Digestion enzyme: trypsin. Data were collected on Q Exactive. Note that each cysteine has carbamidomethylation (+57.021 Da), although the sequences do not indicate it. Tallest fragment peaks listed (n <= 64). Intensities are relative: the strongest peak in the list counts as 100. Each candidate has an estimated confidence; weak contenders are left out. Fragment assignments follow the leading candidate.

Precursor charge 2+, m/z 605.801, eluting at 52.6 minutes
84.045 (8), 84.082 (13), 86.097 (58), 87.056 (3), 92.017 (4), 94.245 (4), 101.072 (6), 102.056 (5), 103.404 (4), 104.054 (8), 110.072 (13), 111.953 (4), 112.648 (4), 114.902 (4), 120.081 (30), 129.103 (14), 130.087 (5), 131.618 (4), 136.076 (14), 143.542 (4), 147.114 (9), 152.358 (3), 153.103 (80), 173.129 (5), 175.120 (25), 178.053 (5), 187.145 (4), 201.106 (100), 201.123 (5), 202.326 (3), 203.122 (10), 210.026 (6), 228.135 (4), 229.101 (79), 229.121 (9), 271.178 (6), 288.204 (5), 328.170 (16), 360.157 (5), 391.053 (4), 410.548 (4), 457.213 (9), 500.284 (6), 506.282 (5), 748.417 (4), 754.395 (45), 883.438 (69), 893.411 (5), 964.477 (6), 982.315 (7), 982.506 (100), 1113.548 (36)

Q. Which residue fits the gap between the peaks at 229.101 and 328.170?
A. The interval measures 99.069 and matches valine (V), residue mass 99.068.

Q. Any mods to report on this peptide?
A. Modifications to report: none.

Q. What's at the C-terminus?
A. Arginine, symbol R.

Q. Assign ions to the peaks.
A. 175.120 -> y(1)+ +R | 288.204 -> y(2)+ +L | 506.282 -> y(4)+ +SM | 754.395 -> y(6)+ +FT | 883.438 -> y(7)+ +E | 982.506 -> y(8)+ +V | 1113.548 -> y(9)+ +M | 229.101 -> b(2)+ +PM | 328.170 -> b(3)+ +V | 457.213 -> b(4)+ +E | 271.178 -> y(2)-NH3+ | 201.106 -> a(2)+ | 201.123 -> int VE-CO | 229.121 -> int VE | 84.045 -> immonium E-H2O | 86.097 -> immonium L/I | 102.056 -> immonium E | 104.054 -> immonium M | 120.081 -> immonium F

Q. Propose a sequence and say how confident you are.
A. PMVEFTSMLR
Confidence: high

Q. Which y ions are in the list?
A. y1, y2, y4, y6, y7, y8 and y9.

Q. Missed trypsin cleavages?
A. Missed cleavages: none.